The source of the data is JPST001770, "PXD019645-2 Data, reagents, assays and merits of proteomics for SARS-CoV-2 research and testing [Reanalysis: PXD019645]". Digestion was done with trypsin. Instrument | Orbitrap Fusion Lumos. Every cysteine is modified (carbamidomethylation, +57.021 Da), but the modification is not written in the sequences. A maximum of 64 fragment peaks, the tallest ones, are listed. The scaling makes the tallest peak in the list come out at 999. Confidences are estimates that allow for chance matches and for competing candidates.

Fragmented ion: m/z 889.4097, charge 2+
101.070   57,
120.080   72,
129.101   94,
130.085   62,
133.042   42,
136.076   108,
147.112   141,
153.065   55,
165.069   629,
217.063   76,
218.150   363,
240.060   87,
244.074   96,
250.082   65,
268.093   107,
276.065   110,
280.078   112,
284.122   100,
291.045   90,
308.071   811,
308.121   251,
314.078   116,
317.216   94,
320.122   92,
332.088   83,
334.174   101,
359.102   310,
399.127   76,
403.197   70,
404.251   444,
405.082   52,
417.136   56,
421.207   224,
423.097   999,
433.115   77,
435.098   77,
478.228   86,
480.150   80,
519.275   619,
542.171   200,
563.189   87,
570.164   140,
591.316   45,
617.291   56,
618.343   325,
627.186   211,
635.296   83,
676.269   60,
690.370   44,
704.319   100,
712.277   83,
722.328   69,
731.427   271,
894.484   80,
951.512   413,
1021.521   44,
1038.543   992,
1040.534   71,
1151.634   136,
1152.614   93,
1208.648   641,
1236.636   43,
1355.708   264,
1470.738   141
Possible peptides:
1) M[Oxidation]CDFGISGYLVDSVAK (0.99)
Error: -0.8 ppm
Matched intensity: 78%
Bond coverage: 14 of 15
Order not fixed by the main ion series: M1-C2
Marked peaks:
y1 +K: 147.112
y2 +A: 218.150
y3 +V: 317.216
y4 +S: 404.251
y5 +D: 519.275
y6 +V: 618.343
y7 +L: 731.427
y8 +Y: 894.484
y9 +G: 951.512
y10 +S: 1038.543
y11 +I: 1151.634
y12 +G: 1208.648
y13 +F: 1355.708
y14 +D: 1470.738
b2 +M[Oxidation]C: 308.071
b3 +D: 423.097
b4 +F: 570.164
b5 +G: 627.186
y1-H2O: 129.101
y1-NH3: 130.085
y10-NH3: 1021.521
b2-CH4SO: 244.074
b3-CH4SO: 359.102
b3-H2O: 405.082
b5-CH4SO: 563.189
b6-CH4SO: 676.269
a2: 280.078
a4: 542.171
internal CD: 276.065
internal SGY: 308.121
internal DFG: 320.122
internal GYL: 334.174
internal ISGY: 421.207
internal CDFG: 480.150
immonium F: 120.080
immonium C(cam): 133.042
immonium Y: 136.076